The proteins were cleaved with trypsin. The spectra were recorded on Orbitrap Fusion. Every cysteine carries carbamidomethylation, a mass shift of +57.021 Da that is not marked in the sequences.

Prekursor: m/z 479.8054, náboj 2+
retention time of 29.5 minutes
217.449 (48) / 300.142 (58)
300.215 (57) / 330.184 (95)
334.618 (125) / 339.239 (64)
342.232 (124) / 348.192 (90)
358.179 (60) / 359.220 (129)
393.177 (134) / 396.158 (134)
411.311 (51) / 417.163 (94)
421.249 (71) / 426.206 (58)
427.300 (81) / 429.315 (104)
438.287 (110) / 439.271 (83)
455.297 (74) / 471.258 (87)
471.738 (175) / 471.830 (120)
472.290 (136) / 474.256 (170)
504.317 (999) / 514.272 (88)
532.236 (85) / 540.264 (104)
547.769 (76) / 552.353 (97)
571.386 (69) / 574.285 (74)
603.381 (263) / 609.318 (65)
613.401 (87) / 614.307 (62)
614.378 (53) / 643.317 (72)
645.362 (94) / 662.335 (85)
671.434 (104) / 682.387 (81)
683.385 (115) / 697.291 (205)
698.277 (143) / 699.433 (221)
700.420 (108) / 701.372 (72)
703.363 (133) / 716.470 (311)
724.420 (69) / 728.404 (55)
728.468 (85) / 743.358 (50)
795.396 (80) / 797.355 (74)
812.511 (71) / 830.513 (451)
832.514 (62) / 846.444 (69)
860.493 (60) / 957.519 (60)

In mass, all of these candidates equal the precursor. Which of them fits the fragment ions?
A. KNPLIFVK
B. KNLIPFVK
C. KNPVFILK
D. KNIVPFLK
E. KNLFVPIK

The peptide is KNIVPFLK (D). Per candidate, the matched b and y ions number 3 for A, 4 for B, 4 for C, 6 for D and 4 for E.

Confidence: 99%
Peak annotations: y4 (504.32) | y7 (830.51) | y6 (716.47) | y5 (603.38) | b5 (552.35) | a4 (427.30) | b6-NH3 (682.39) | b4 (455.30)